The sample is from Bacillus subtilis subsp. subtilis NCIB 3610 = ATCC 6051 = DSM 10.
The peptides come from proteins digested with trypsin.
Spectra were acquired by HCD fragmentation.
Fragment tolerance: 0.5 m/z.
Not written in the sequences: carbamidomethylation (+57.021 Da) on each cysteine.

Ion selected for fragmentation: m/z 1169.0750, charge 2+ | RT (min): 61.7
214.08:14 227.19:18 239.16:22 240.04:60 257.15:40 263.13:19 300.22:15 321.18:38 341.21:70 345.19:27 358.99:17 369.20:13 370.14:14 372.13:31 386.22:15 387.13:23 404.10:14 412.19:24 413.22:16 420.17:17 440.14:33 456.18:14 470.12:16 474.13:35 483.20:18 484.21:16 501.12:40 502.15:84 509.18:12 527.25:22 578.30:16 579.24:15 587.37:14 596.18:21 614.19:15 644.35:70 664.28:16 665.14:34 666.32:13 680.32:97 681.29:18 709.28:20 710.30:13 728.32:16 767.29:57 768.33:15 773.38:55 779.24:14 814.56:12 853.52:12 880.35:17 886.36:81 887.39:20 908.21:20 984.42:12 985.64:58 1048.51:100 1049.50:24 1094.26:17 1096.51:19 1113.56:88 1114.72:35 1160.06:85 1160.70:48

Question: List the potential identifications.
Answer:
1. QQFDYNEDAIQVLEGLEAVR, 99%

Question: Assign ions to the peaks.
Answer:
345.19,y3
474.13,y4
587.37,y5
644.35,y6
773.38,y7
886.36,y8
985.64,y9
1113.56,y10
257.15,b2
404.10,b3
456.18,y4-H2O
239.16,b2-H2O
240.04,b2-NH3
386.22,b3-H2O
387.13,b3-NH3
501.12,b4-H2O
502.15,b4-NH3
664.28,b5-H2O
665.14,b5-NH3
779.24,b6-NH3
908.21,b7-NH3
1160.06,parent-H2O(2+)
666.32,b5-NH3+i
887.39,y8+i
1114.72,y10+i

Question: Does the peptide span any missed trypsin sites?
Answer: Count: 0.

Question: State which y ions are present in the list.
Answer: y3, y4, y5, y6, y7, y8, y9 and y10.

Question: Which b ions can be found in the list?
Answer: b2 and b3.